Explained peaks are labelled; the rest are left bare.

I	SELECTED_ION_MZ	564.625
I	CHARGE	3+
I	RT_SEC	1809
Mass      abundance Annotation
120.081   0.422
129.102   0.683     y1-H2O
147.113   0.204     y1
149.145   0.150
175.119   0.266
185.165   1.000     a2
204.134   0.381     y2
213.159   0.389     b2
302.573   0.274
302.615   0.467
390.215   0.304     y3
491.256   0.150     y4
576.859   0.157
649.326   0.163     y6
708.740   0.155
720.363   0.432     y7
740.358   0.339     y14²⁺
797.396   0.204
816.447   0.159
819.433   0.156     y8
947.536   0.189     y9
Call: VLSTDNDKVASATWGK (secure, 99%)
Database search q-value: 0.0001 | Protein's organism: Aspergillus brasiliensis | Measured neutral mass: 1690.853 Da | Stretches of unproven order: V1-L2, S3-D7, S11-A12

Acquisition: Sample from Aspergillus brasiliensis CBS 101740. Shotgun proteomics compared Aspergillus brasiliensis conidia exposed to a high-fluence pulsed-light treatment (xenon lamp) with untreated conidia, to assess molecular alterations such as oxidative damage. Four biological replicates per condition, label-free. Sample conditions: strain: CBS 101740; material: conidia; treatment: untreated control; dose: 0 J/cm2. Digestion: trypsin. The spectra were recorded on Q Exactive HF.